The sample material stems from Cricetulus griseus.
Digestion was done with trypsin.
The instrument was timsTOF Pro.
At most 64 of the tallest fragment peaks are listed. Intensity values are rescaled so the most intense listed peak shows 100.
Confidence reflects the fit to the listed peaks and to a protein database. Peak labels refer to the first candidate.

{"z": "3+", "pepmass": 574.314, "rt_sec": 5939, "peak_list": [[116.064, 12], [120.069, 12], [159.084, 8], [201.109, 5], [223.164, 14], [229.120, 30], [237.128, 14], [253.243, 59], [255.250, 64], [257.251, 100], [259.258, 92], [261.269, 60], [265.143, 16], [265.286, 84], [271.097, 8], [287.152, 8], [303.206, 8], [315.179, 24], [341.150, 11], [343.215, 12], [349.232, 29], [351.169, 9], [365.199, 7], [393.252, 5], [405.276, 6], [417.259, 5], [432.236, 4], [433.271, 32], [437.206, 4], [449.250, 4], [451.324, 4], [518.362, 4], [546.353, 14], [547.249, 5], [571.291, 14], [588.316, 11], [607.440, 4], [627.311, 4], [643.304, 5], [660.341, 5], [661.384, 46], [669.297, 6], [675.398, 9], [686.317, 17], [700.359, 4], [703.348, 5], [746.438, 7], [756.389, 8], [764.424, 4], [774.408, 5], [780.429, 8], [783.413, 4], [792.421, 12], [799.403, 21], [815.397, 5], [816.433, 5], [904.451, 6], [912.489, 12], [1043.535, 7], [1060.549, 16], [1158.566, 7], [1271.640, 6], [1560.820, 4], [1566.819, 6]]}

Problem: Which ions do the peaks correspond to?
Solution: 588.316 = y4, 703.348 = y5, 816.433 = y6, 1060.549 = y8, 433.271 = b1, 546.353 = b2, 661.384 = b3, 792.421 = b4, 571.291 = y4-NH3, 686.317 = y5-NH3, 799.403 = y6-NH3, 912.489 = y7-NH3, 1043.535 = y8-NH3, 1158.566 = y9-NH3, 1271.640 = y10-NH3, 774.408 = b4-H2O, 405.276 = a1, 518.362 = a2, 764.424 = a4

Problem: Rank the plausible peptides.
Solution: {"[TMTpro]-QLDMILDEQRR": 0.99}

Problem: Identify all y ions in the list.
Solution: y4, y5, y6 and y8.

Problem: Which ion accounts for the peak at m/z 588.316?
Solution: The ion y4 accounts for m/z 588.316: the last 4 residues (EQRR), charge 1+.

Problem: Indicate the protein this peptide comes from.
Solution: Lectin, mannose-binding, 1 (Lman1, A0A8C2LZ98), residues 359 to 369; it is shared, with other genes numbering 1.

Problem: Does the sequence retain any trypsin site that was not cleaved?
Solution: Cleavage was missed after R10, for a total of 1.